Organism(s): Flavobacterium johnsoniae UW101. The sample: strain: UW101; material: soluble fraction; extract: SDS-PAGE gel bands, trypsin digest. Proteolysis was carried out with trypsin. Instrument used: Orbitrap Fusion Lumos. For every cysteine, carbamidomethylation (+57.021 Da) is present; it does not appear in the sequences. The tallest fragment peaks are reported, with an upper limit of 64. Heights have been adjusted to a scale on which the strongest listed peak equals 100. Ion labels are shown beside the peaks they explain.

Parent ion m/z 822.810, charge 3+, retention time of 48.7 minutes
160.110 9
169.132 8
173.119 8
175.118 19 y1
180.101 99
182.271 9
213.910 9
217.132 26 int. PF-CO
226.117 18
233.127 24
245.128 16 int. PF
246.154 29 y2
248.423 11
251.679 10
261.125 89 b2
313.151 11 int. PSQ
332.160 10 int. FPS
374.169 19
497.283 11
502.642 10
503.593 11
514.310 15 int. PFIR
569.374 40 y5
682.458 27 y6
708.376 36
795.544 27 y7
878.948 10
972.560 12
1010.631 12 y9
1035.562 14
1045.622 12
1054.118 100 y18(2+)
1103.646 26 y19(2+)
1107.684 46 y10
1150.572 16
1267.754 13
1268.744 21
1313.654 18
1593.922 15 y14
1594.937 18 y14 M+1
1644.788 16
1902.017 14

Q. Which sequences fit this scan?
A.
- LM[Oxidation]VPFIRPEIFPSQILPLLAR (99%)

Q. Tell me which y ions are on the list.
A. y1, y2, y5, y6, y7, y9, y10, y14, y18 and y19.

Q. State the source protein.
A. SprT-like domain-containing protein (Fjoh_0451, A5FMT6), residues 97 to 117.